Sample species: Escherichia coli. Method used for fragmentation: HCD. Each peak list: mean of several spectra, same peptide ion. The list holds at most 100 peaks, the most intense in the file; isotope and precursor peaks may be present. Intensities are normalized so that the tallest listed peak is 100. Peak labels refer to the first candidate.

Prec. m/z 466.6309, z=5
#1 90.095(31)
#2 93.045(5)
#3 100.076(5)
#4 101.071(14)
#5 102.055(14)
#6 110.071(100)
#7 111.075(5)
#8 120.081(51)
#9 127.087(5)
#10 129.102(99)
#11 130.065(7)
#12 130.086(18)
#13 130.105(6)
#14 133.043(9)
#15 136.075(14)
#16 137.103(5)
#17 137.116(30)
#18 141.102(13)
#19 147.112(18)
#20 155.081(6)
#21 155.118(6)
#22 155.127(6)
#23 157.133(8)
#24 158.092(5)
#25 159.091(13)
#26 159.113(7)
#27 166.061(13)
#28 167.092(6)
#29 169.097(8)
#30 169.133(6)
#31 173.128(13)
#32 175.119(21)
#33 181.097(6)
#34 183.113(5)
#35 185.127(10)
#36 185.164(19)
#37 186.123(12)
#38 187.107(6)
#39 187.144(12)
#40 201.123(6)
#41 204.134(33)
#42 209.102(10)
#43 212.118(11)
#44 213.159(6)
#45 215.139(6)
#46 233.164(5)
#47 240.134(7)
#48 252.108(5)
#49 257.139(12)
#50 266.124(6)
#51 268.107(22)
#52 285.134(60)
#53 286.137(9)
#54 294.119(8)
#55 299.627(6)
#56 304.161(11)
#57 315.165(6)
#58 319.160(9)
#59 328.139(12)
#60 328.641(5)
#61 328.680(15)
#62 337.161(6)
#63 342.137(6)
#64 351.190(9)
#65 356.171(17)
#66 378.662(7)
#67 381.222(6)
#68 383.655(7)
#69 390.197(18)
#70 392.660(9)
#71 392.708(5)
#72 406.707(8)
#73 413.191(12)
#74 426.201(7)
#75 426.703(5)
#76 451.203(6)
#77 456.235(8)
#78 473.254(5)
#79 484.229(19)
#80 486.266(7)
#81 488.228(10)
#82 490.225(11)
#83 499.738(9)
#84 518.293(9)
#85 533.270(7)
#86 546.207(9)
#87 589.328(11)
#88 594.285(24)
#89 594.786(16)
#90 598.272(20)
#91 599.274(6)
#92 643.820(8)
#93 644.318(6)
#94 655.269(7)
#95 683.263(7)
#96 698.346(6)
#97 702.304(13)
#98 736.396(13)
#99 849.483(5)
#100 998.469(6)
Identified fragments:
m/z 110.071: imm H
m/z 111.075: imm H isotope
m/z 120.081: imm F
m/z 129.102: y1-H2O
m/z 130.086: y1-NH3
m/z 130.105: y1-H2O isotope
m/z 133.043: imm C(cam)
m/z 147.112: y1
m/z 186.123: y2-H2O
m/z 187.107: y2-NH3
m/z 204.134: y2
m/z 257.139: a2
m/z 266.124: int. HAG
m/z 285.134: b2
m/z 286.137: b2 isotope
m/z 315.165: int. KAD
m/z 319.160: y3
m/z 337.161: int. HAGA
m/z 356.171: b3
m/z 390.197: y4
m/z 413.191: b4
m/z 456.235: a5
m/z 484.229: b5
m/z 518.293: y5
m/z 589.328: y6
m/z 598.272: b6
m/z 599.274: b6 isotope
m/z 736.396: y7
m/z 849.483: y8
Peptide candidates:
  FHAGANVGC[Carbamidomethyl]GRDHTLFAKADGK (high)
Calculated monoisotopic mass: 2328.1182 Da | Matched intensity: 47% | Residues whose order the peaks leave open: F1-H2, V7-T14